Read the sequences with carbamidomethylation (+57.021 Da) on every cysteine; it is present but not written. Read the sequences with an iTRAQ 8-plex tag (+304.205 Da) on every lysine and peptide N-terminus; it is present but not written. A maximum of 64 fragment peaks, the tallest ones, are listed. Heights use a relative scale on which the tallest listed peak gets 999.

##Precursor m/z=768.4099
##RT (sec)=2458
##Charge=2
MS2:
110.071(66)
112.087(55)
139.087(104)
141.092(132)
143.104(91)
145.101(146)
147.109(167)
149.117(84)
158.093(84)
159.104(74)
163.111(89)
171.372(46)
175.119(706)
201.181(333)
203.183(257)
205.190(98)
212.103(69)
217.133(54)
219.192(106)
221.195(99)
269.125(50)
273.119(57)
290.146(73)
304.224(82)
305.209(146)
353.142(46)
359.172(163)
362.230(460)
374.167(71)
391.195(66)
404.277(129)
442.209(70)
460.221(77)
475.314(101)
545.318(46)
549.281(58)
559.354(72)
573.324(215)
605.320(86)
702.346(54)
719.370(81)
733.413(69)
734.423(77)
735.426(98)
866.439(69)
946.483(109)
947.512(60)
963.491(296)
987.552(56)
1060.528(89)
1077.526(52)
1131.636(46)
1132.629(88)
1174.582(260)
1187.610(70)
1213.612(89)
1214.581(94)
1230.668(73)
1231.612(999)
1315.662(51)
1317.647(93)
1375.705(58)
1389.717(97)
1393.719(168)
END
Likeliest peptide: GPNPFNTLTDR (prob. 0.99)
Modified residues: only the fixed ones | Theoretical neutral mass: 1534.8047 Da | Mass error: +0.4 ppm | Intensity explained: 36% | Bond coverage: 9 of 10 | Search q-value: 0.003 | Protein match: Alpha-adducin (ADD1, A0A452FUX8) | Species: Capra hircus | Observed mass: 1534.805 Da | Peptide ends: one end was not made by the enzyme | Stretches of unproven order: T7-L8
Peaks accounted for:
y1 175.119
y2 290.146
y3 391.195
y5 605.320
y6 719.370
y7 866.439
y8 963.491
y9 1077.526
y10 1174.582
b1 362.230
b3 573.324
y1-17 158.093
y2-17 273.119
y3-17 374.167
y6-17 702.346
int(NPF) 359.172
int(PFNT) 460.221
Imm-R-17 112.087

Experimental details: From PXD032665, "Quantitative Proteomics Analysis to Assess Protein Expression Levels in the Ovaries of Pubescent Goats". Sample species: Capra hircus. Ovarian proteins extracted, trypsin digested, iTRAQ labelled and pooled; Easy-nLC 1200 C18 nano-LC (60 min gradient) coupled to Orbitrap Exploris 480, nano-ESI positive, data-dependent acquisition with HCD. Recorded for this sample: strain: Anhui white goat; material: ovary; itraq mix: prepubertal and pubertal ovaries. Protein cleavage by trypsin.